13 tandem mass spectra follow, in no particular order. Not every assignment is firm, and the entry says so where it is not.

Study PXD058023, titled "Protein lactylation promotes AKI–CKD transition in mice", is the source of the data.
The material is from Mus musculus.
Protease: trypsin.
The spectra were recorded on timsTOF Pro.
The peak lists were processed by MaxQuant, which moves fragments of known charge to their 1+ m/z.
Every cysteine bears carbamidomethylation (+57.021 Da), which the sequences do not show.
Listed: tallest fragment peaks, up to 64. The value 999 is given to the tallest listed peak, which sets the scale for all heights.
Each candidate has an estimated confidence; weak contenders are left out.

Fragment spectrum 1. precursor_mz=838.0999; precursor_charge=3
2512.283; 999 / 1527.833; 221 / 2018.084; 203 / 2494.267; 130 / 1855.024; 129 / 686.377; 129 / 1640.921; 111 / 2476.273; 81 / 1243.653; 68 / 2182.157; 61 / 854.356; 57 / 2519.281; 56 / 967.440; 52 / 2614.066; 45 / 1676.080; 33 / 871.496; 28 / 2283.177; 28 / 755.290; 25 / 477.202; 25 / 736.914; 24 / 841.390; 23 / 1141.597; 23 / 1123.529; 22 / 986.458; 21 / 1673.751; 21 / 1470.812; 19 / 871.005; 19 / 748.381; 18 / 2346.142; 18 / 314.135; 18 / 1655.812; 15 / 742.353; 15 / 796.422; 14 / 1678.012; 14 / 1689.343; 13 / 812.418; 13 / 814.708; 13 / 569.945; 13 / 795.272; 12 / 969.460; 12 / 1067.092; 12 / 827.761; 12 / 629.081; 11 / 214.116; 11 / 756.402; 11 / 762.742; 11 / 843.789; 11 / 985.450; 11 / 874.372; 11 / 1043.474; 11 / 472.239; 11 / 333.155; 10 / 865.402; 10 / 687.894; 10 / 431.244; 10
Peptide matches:
1. ETTYYDVLGVKPNATQEELK[+86.0368]K | 35%
Annotation: b3-H2O (314.135), b4-H2O (477.202), y11²⁺ (686.377), b6-H2O (755.290), b7-H2O (854.356), b8-H2O (967.440), b8 (985.450), b10-H2O (1123.529), y19²⁺ (1141.597), y10 (1243.653), y12 (1470.812), y13 (1527.833), y14 (1640.921), y16 (1855.024), y17 (2018.084), p (2512.283)

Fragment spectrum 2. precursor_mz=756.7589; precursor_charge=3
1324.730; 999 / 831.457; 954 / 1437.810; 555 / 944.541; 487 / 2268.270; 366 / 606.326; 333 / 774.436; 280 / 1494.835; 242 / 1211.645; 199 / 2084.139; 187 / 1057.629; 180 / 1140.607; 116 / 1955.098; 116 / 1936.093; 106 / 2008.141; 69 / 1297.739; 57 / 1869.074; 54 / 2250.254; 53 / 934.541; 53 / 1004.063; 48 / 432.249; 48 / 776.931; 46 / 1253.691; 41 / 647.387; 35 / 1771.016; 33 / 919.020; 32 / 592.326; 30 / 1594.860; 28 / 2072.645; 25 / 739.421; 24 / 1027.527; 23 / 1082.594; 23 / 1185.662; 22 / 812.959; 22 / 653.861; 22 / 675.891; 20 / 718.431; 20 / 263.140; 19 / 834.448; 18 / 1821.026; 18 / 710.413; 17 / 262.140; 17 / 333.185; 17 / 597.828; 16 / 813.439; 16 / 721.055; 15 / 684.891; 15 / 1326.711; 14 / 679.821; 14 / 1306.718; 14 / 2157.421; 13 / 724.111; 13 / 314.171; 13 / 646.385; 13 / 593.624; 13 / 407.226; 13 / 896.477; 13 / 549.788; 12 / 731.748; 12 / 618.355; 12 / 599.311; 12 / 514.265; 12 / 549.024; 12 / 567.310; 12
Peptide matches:
1. ALESPERPFLAILGGAK[+86.0368]VADK | 90%
Mods: hydroxyisobutyrylation on K17
Formula: C103H170N26O31
Residues the ladder does not order: A1-L2, E6-F9, G15-A16, D20-K21
Annotation: y2 (262.140), b3 (314.171), y8-H2O²⁺ (407.226), y4 (432.249), b9²⁺ (514.265), b11²⁺ (606.326), y5 (646.385), b12-H2O²⁺ (653.861), y7 (774.436), y8 (831.457), b17²⁺ (919.020), y17²⁺ (934.541), y9 (944.541), b19²⁺ (1004.063), b9 (1027.527), y10 (1057.629), b10 (1140.607), b11 (1211.645), b12-H2O (1306.718), b12 (1324.730), b13 (1437.810), b14 (1494.835), y16 (1771.016), b18 (1936.093), y18 (1955.098), y19 (2084.139), p (2268.270)

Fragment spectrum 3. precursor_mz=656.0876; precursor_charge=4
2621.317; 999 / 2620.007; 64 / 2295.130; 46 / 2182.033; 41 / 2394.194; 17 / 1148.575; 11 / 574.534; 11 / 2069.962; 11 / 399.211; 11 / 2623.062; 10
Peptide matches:
1. GGLVLIHGEVVHK[+86.0368]SEQNHSDHSR | 30%
Annotation: y3 (399.211), y18 (2182.033), y19 (2295.130), y20 (2394.194), p (2621.317)

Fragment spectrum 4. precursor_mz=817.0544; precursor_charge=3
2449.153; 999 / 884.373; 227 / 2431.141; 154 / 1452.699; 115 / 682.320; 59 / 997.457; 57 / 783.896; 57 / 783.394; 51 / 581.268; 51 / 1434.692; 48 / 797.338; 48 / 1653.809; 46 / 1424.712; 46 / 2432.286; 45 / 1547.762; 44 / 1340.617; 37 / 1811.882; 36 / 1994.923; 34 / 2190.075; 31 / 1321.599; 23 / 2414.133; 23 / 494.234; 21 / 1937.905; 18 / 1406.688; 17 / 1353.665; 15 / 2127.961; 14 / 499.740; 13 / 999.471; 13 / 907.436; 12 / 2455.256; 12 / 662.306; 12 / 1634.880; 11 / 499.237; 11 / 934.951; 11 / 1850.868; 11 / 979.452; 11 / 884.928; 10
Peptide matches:
1. EMYK[+86.0368]TDLEKDIISDTSGDFR | 35%
Annotation: y4 (494.234), y9²⁺ (499.237), y9²⁺ 13C (499.740), y5 (581.268), y6 (682.320), b12²⁺ (783.394), b12²⁺ 13C (783.896), y7 (797.338), y8 (884.373), b15²⁺ (934.951), y9-H2O (979.452), y9 (997.457), b10-H2O (1321.599), y12 (1353.665), b11-H2O (1434.692), b11 (1452.699), b12-H2O (1547.762), y16 (1811.882), b15-H2O (1850.868), b16-H2O (1937.905), b17-H2O (1994.923), b18 (2127.961), p (2449.153)

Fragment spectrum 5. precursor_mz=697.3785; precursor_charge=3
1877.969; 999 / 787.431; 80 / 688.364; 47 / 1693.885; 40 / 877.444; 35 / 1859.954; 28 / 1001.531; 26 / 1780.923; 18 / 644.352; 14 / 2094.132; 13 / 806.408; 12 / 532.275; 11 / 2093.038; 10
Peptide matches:
1. VIPSPFK[+86.0368]YADVVTTTTHK | 40%
Annotation: y6 (688.364), y7 (787.431), internal PSPFK[+86.0368]Y (806.408), y9 (1001.531), y14 (1693.885), y15 (1780.923), y16-H2O (1859.954), y16 (1877.969)

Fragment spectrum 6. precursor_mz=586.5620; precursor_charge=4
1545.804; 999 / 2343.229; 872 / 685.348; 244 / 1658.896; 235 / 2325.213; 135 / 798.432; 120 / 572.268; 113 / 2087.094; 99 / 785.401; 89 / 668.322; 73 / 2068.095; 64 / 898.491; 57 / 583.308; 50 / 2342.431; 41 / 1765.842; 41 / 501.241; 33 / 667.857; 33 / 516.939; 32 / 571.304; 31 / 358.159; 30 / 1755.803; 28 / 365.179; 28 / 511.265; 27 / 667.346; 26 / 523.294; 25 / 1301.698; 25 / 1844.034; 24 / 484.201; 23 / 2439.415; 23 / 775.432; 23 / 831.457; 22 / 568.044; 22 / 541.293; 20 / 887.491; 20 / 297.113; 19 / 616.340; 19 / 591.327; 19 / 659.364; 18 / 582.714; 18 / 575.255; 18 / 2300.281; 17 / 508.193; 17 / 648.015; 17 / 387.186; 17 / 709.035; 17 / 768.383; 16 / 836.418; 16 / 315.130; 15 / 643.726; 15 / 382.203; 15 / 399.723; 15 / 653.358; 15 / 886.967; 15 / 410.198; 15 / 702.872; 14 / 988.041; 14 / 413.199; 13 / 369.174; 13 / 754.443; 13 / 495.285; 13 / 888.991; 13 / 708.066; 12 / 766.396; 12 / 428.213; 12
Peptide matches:
1. GK[+72.0211]ENALLPNWLHLPVGYHGR | 35%
Annotation: internal ENA (315.130), b3-H2O (369.174), b3 (387.186), b7²⁺ (399.723), internal ENAL (428.213), b4-NH3 (484.201), internal LPNW (511.265), b5 (572.268), y15³⁺ (591.327), b6-H2O (667.346), y11²⁺ (667.857), b6-NH3 (668.322), b6 (685.348), y7-NH3 (768.383), y7 (785.401), b7 (798.432), y8 (898.491), y13 (1545.804), y14 (1658.896), y18-H2O (2068.095), p (2343.229)

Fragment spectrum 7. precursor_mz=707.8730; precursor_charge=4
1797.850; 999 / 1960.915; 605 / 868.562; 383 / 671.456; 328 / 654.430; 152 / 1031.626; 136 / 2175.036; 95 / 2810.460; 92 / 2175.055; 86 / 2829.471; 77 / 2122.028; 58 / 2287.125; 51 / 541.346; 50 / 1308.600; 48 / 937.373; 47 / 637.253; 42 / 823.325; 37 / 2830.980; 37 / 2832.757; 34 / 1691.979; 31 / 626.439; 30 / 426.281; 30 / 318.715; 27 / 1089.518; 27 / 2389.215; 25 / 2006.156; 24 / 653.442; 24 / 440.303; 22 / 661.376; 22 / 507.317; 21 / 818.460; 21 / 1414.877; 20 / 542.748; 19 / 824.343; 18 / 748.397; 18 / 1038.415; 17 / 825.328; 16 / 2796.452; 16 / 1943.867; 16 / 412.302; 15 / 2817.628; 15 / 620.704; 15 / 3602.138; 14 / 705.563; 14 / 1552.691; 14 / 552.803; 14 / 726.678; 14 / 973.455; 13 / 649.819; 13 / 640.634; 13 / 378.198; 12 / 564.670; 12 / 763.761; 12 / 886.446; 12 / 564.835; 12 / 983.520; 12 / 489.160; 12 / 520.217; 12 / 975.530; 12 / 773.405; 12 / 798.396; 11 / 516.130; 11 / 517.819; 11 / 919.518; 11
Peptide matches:
1. RGILTLK[+86.0368]YPIEHGIITNWDDMEK | 40%
Annotation: b6-H2O²⁺ (318.715), a4 (412.302), b4 (440.303), b8-H2O²⁺ (507.317), b5 (541.346), b9²⁺ (564.835), a6 (626.439), y5 (637.253), b6 (654.430), y6 (823.325), b7 (868.562), y7 (937.373), b8 (1031.626), y8 (1038.415), y15 (1797.850), y16-NH3 (1943.867), y16 (1960.915), b17 (2006.156), y17 (2175.036), y19 (2389.215)

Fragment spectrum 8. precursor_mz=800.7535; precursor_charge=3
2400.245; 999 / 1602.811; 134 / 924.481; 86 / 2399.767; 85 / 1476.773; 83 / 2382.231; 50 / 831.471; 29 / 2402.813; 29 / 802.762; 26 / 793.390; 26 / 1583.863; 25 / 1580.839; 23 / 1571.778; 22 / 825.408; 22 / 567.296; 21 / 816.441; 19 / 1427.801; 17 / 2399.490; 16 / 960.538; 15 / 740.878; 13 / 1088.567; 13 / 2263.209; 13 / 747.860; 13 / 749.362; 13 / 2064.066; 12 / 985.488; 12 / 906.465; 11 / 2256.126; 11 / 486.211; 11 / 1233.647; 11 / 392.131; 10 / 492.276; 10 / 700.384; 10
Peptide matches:
1. HSIGDTK[+86.0368]VPFCLQSCVKPLK | 35%
Annotation: b7 (825.408), y7 (831.471), b8-H2O (906.465), b8 (924.481), y18²⁺ (1088.567), y12 (1476.773), y19 (2263.209), p (2400.245)

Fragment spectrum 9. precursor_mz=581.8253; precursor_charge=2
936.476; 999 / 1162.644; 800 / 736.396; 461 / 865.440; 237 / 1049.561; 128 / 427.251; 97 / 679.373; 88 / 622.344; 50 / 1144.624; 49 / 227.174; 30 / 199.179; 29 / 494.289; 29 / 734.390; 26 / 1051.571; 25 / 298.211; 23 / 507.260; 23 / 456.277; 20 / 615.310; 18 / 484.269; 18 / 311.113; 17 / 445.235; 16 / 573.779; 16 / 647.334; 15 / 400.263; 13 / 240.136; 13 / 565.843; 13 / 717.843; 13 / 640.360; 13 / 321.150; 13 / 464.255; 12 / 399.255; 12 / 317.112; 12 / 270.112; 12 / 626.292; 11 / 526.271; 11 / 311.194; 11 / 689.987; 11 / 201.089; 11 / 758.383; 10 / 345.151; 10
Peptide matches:
1. ILAEGGGAK[+72.0211]FK | 75%
2. ILAEGGGAKFK[+72.0211] | 15%
Annotation under the best match: a2 (199.179), b2 (227.174), b3 (298.211), b4 (427.251), a5 (456.277), b5 (484.269), y3 (494.289), y5 (622.344), y6 (679.373), y7 (736.396), y8 (865.440), y9 (936.476), y10 (1049.561), p (1162.644)

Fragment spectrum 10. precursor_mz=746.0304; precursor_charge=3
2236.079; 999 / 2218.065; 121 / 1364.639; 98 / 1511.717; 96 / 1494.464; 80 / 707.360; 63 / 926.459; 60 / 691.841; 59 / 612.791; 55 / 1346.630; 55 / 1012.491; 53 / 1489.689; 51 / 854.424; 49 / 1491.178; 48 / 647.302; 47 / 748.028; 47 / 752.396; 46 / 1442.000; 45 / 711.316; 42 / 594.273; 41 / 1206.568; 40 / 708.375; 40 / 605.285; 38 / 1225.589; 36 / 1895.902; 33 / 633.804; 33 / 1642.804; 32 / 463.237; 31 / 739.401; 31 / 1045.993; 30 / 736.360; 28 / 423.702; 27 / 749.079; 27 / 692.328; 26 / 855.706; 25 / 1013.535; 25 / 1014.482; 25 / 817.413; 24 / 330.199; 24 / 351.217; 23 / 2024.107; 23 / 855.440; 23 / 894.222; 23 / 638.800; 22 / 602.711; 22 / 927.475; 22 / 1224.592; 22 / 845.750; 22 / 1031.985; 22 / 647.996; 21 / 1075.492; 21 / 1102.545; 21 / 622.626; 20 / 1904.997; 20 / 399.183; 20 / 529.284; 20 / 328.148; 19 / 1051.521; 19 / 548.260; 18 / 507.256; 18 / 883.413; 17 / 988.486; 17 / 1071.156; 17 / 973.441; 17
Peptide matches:
1. ESDLSHVQNK[+86.0368]SAFLCGVMK | 35%
Annotation: y8²⁺ (463.237), y5 (594.273), b10²⁺ (612.791), b11-H2O²⁺ (647.302), b12²⁺ (691.841), y6 (707.360), y7 (854.424), y9 (1012.491), b10-H2O (1206.568), b10 (1224.592), b12-H2O (1364.639), b13-H2O (1511.717), b14 (1642.804), y16 (1904.997), p (2236.079)

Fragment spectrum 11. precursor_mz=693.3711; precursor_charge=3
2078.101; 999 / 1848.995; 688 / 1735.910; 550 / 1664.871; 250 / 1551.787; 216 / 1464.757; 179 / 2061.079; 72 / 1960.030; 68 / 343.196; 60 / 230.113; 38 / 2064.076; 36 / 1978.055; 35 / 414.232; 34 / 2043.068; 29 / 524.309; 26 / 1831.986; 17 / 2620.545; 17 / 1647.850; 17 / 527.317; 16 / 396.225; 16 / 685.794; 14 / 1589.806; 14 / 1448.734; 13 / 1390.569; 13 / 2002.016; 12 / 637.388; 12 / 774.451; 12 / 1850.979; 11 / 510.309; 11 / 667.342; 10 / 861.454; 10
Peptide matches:
1. TQIALSPNNHEVHIYK[+86.0368]K | 85%
Mods: hydroxyisobutyrylation on K16
Formula: C93H148N26O28
Residues the ladder does not order: T1-Q2, P7-V12, Y15-K17
Annotation: b2 (230.113), b3 (343.196), b4-H2O (396.225), b4 (414.232), y3 (524.309), b5 (527.317), y4 (637.388), y5 (774.451), y11 (1464.757), y12 (1551.787), y13-NH3 (1647.850), y13 (1664.871), y14 (1735.910), y15 (1848.995), y16-NH3 (1960.030), p (2078.101)

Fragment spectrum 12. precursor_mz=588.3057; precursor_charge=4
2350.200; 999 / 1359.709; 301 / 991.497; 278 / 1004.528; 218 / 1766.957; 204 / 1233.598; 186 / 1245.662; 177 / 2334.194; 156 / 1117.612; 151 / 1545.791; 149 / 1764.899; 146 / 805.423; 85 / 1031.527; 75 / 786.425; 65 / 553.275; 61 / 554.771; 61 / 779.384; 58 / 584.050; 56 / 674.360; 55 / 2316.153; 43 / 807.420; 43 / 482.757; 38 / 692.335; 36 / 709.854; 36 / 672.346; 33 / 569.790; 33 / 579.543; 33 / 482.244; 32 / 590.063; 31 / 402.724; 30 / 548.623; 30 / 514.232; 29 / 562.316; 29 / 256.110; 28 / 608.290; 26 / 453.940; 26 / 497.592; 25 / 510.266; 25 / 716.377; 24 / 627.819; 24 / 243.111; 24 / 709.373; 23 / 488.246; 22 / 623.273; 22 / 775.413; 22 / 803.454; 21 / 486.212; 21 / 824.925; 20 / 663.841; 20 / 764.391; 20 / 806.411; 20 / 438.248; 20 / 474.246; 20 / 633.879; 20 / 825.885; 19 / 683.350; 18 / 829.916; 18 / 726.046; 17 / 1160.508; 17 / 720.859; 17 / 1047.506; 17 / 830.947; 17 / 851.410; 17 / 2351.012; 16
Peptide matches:
1. GPAHDK[+86.0368]LWNQLEAEIHLHR | 85%
Mods: hydroxyisobutyrylation on K6
Formula: C105H160N32O30
Residues the ladder does not order: G1-K6, E14-I15, H16-R19
Annotation: y6²⁺ (402.724), y7²⁺ (438.248), b9²⁺ (553.275), y4 (562.316), p-NH3⁴⁺ (584.050), b10-H2O²⁺ (608.290), b6 (692.335), y12-H2O²⁺ (764.391), b7 (805.423), b8 (991.497), y8 (1004.528), y9 (1117.612), b10 (1233.598), y10 (1245.662), y11 (1359.709), y12 (1545.791), p (2350.200)

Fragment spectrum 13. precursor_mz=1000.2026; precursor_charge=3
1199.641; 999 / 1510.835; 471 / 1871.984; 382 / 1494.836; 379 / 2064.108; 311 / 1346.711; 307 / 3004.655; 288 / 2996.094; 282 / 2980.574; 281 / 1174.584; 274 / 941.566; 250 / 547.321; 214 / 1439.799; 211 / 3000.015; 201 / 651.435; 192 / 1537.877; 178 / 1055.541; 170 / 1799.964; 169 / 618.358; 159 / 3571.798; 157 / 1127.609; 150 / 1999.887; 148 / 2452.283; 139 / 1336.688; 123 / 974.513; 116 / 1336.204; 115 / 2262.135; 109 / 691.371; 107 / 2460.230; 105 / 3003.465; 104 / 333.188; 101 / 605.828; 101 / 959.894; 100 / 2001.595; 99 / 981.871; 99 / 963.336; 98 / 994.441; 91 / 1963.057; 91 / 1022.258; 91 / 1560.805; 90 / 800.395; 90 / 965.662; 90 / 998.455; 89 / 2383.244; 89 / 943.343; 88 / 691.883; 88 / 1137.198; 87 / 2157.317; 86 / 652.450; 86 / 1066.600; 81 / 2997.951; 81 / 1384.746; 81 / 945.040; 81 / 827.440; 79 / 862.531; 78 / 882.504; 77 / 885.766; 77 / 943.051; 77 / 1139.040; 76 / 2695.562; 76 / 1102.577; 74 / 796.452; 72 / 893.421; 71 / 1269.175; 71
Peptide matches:
1. TIIPLISQCTPK[+86.0368]VDFPQDQLATLTGR | 30%
Annotation: y3 (333.188), y5 (547.321), y6 (618.358), y10 (1102.577), b10 (1127.609), y20²⁺ (1174.584), y11 (1199.641), y23²⁺ (1336.204), y12 (1346.711), b13 (1537.877), y14 (1560.805), b15 (1799.964), y16 (1871.984), b21 (2452.283)